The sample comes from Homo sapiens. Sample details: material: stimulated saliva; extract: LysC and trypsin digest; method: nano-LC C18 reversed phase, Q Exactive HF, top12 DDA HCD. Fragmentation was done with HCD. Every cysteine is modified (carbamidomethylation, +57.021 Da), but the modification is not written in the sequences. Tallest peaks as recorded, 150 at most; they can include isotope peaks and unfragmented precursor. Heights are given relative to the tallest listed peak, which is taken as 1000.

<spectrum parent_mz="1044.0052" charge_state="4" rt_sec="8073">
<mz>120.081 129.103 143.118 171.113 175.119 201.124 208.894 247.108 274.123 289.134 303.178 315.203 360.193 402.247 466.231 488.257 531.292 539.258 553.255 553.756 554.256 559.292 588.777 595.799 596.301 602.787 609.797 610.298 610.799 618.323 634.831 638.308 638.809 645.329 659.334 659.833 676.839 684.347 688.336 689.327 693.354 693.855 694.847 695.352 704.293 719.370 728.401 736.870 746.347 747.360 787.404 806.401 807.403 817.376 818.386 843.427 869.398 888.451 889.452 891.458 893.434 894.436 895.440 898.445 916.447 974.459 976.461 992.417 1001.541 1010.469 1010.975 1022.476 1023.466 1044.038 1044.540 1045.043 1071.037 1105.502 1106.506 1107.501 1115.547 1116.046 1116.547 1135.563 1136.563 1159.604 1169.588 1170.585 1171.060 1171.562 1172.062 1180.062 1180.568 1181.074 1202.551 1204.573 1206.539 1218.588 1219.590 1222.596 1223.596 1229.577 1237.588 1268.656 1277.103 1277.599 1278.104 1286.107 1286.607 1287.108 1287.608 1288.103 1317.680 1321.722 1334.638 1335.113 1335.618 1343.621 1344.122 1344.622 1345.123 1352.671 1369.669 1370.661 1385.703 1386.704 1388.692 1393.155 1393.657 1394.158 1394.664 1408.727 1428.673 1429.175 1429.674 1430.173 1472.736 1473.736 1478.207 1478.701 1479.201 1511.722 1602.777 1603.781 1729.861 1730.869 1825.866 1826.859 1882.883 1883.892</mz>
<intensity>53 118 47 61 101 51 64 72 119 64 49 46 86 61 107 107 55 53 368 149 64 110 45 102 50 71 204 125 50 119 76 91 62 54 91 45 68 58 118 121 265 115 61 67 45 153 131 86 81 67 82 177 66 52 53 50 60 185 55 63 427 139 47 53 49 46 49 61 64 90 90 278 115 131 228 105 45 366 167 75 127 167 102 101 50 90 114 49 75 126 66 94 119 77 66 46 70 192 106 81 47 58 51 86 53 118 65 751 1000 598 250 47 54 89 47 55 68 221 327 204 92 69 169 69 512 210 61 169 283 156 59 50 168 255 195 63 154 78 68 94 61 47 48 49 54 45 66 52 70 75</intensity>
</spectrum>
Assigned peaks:
| m/z | ion |
|---|---|
| 175.119 | y1 |
| 303.178 | y2 |
| 402.247 | y3 |
| 531.292 | y4 |
| 618.323 | y5 |
| 719.370 | y6 |
| 360.193 | y6++ |
| 806.401 | y7 |
| 893.434 | y8 |
| 1022.476 | y9 |
| 1135.563 | y10 |
| 1222.596 | y11 |
| 1369.669 | y12 |
| 1825.866 | y16 |
| 1882.883 | y17 |
| 1010.469 | y18++ |
| 1115.547 | y20++ |
| 1180.062 | y21++ |
| 1237.588 | y22++ |
| 1286.107 | y23++ |
| 1343.621 | y24++ |
| 1393.155 | y25++ |
| 1428.673 | y26++ |
| 1478.207 | y27++ |
| 274.123 | b2 |
| 818.386 | b7 |
| 976.461 | b9 |
| 1105.502 | b10 |
| 553.255 | b10++ |
| 1218.588 | b11 |
| 609.797 | b11++ |
| 659.334 | b12++ |
| 1388.692 | b13 |
| 694.847 | b13++ |
| 1602.777 | b15 |
| 1204.573 | y11-H2O |
| 1171.060 | y21-H2O++ |
| 1171.562 | y21-NH3++ |
| 1277.599 | y23-NH3++ |
| 1335.113 | y24-NH3++ |
| 143.118 | int. VA-CO |
| 171.113 | int. VA |
| 201.124 | int. SL |
| 289.134 | int. CK |
| 689.327 | int. PDEPIH |
| 120.081 | Imm-F |
| 553.756 | b10++ isotope |
| 554.256 | b10++ 2nd isotope |
| 610.298 | b11++ isotope |
| 610.799 | b11++ 2nd isotope |
| 659.833 | b12++ isotope |
| 695.352 | b13++ isotope |
| 807.403 | y7 isotope |
| 894.436 | y8 isotope |
| 895.440 | y8 2nd isotope |
| 1010.975 | y18++ isotope |
| 1106.506 | b10 isotope |
| 1107.501 | b10 2nd isotope |
| 1116.046 | y20++ isotope |
| 1116.547 | y20++ 2nd isotope |
| 1136.563 | y10 isotope |
| 1172.062 | y21-NH3++ isotope |
| 1180.568 | y21++ isotope |
| 1181.074 | y21++ 2nd isotope |
| 1219.590 | b11 isotope |
| 1223.596 | y11 isotope |
| 1278.104 | y23-NH3++ isotope |
| 1286.607 | y23++ isotope |
| 1287.108 | y23++ 2nd isotope |
| 1287.608 | y23++ 3rd isotope |
| 1335.618 | y24-NH3++ isotope |
| 1344.122 | y24++ isotope |
| 1344.622 | y24++ 2nd isotope |
| 1345.123 | y24++ 3rd isotope |
| 1370.661 | y12 isotope |
| 1393.657 | y25++ isotope |
| 1394.158 | y25++ 2nd isotope |
| 1394.664 | y25++ 3rd isotope |
| 1429.175 | y26++ isotope |
| 1429.674 | y26++ 2nd isotope |
| 1430.173 | y26++ 3rd isotope |
| 1478.701 | y27++ isotope |
| 1479.201 | y27++ 2nd isotope |
| 1603.781 | b15 isotope |
| 1826.859 | y16 isotope |
| 1883.892 | y17 isotope |
Assignment: ICKPTMSSAEIVAVDPDEPIHGPPFDFSLESSTSEVQR
Confidence: almost certain, 99%
Theoretical neutral mass: 4171.9718 Da
Matched intensity: 68%
Source protein: Desmocollin-2 (DSC2, Q02487)
Location: 584-621
Taxon: Homo sapiens